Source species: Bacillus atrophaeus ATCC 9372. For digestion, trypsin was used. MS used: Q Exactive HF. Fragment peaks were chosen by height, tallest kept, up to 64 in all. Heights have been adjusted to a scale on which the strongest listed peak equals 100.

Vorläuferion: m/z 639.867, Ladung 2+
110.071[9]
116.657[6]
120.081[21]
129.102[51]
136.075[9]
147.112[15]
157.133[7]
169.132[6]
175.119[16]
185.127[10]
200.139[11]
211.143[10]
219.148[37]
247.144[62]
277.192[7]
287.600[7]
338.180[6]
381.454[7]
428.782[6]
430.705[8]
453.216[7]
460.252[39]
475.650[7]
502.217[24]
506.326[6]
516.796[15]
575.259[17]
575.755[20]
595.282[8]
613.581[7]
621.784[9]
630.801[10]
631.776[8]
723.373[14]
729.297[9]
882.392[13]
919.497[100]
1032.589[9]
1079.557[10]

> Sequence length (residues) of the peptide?
The peptide has 10 residues.

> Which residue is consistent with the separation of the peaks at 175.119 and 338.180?
With a residue mass of 163.063, tyrosine (Y) matches the gap of 163.061.

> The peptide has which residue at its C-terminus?
Arginine, symbol R.

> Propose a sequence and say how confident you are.
FVIPVKQEYR, 0.99

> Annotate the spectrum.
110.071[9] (unknown)
116.657[6] (unknown)
120.081[21] (imm. F)
129.102[51] (unknown)
136.075[9] (imm. Y)
147.112[15] (unknown)
157.133[7] (unknown)
169.132[6] (unknown)
175.119[16] (y(1))
185.127[10] (unknown)
200.139[11] (unknown)
211.143[10] (internal-IP)
219.148[37] (a(2))
247.144[62] (b(2))
277.192[7] (unknown)
287.600[7] (unknown)
338.180[6] (y(2))
381.454[7] (unknown)
428.782[6] (unknown)
430.705[8] (unknown)
453.216[7] (unknown)
460.252[39] (y(7)²⁺)
475.650[7] (unknown)
502.217[24] (unknown)
506.326[6] (unknown)
516.796[15] (y(8)²⁺)
575.259[17] (unknown)
575.755[20] (unknown)
595.282[8] (y(4))
613.581[7] (unknown)
621.784[9] (unknown)
630.801[10] (unknown)
631.776[8] (unknown)
723.373[14] (y(5))
729.297[9] (unknown)
882.392[13] (unknown)
919.497[100] (y(7))
1032.589[9] (y(8))
1079.557[10] (unknown)

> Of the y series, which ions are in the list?
y1, y2, y4, y5, y7 and y8.

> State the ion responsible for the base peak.
What appears at m/z 919.497 is y(7), namely the last 7 residues (PVKQEYR), charge 1+.

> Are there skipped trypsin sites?
1 found, after K6.